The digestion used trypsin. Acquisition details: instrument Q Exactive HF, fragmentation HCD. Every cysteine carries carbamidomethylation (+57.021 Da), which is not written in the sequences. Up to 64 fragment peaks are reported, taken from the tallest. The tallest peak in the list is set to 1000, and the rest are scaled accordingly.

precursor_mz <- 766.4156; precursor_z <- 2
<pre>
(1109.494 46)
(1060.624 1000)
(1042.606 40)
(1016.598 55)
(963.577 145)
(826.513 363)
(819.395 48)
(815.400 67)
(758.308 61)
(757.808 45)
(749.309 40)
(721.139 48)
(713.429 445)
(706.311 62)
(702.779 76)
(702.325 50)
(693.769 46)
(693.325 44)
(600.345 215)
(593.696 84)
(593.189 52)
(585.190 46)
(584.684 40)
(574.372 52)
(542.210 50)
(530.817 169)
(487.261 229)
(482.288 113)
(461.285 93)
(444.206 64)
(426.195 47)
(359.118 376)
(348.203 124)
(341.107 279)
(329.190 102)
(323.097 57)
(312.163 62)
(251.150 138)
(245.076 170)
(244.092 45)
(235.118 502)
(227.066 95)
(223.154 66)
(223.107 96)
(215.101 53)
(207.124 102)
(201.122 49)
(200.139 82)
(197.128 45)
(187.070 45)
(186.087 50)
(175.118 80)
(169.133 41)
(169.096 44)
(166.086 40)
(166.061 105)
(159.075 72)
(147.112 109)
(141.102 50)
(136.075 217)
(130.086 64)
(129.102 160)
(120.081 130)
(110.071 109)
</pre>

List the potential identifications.
1. EDNIPHIIIGTPGR 99%

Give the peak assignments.
imm(H) = 110.071 | internal-GT = 159.075 | y1 = 175.118 | internal-PH-CO = 207.124 | internal-HI-CO = 223.154 | b2-H2O = 227.066 | internal-PH = 235.118 | b2 = 245.076 | internal-HI = 251.150 | y3-NH3 = 312.163 | y3 = 329.190 | b3-H2O = 341.107 | internal-IPH = 348.203 | b3 = 359.118 | internal-IPHI = 461.285 | y9 2+ = 482.288 | y5 = 487.261 | y10 2+ = 530.817 | internal-PHIII = 574.372 | y6 = 600.345 | b6 = 706.311 | y7 = 713.429 | b7 = 819.395 | y8 = 826.513 | y9 = 963.577 | y10-H2O = 1042.606 | y10 = 1060.624

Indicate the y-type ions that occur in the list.
y1, y3, y5, y6, y7, y8, y9 and y10.

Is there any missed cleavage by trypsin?
It has none.